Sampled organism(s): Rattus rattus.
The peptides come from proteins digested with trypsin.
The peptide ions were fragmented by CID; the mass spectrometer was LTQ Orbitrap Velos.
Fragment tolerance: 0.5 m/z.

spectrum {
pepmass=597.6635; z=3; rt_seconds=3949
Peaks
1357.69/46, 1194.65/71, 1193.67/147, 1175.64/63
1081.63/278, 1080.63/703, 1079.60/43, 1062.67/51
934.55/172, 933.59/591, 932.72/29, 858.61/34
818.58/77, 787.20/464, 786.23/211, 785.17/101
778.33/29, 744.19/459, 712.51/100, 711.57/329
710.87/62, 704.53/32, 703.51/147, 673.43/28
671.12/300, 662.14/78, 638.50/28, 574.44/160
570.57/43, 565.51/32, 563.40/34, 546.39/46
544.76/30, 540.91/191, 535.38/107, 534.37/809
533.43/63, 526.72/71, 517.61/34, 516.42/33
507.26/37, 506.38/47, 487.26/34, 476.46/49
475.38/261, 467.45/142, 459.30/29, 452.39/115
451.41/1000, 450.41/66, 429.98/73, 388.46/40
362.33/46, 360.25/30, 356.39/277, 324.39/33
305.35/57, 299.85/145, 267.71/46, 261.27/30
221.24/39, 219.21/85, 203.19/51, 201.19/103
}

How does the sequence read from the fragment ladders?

With m/z 597.6635 and charge 3+, the precursor has a neutral mass of 1789.969 Da.

The y ions, taken from the C-terminus, build up from water plus a proton (19.018):
y1 451.41: +432.39 = K(+304.21)
y3 711.57: +260.16 = maybe E + M, or F + L/I, or L/I + M(+15.99), or P + Y; order not shown
y4 858.61: +147.04 = F
What remains between the final y ion and the whole peptide (MH+)? 932.37 = an open gap

b series, read from the N-terminus, starting from a proton (1.007):
b1 362.33: +361.32 = G with the terminal +304.21
b2 475.38: +113.05 = L/I
b3 574.44: +99.06 = V
b4 703.51: +129.07 = E
b5 818.58: +115.07 = D
b6 933.59: +115.01 = D
b7 1080.63: +147.04 = F
b8 1193.67: +113.04 = L/I
End of the b ladder to MH+ - H2O: 579.30 = maybe F + K(+304.21), or K(+304.21) + M(+15.99); order not shown

From b 1193.67, y 451.41 and the neutral mass: 146.90 = a mass that would fit F, or M(+15.99)

These steps get as far as [iTRAQ8plex]-GLVEDDFL[gap 146.90]K[iTRAQ8plex], leaving the gaps open. Each L may be isoleucine.

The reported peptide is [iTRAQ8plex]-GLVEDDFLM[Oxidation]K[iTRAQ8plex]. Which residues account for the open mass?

The gap of 146.90 is M[Oxidation], calculated 147.035.
Calculated mass 1789.975 Da; observed 1789.969 Da.

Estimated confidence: 99%
Annotation: 451.41 y1+, 1080.63 b7+, 933.59 b6+, 711.57 y3+, 671.12 b9++, 1081.63 b7+ 13C, 356.39 y3++, 475.38 b2+, 540.91 b7++, 934.55 b6+ 13C, 574.44 b3+, 1193.67 b8+, 703.51 b4+, 299.85 y2++, 467.45 b6++, 452.39 y1+ 13C, 712.51 y3+ 13C, 818.58 b5+, 429.98 y4++, 1194.65 b8+ 13C, 1175.64 b8-H2O+, 1062.67 b7-H2O+, 476.46 b2+ 13C, 546.39 a3+, 362.33 b1+, 858.61 y4+, 487.26 y5++, 704.53 b4+ 13C, 544.76 y6++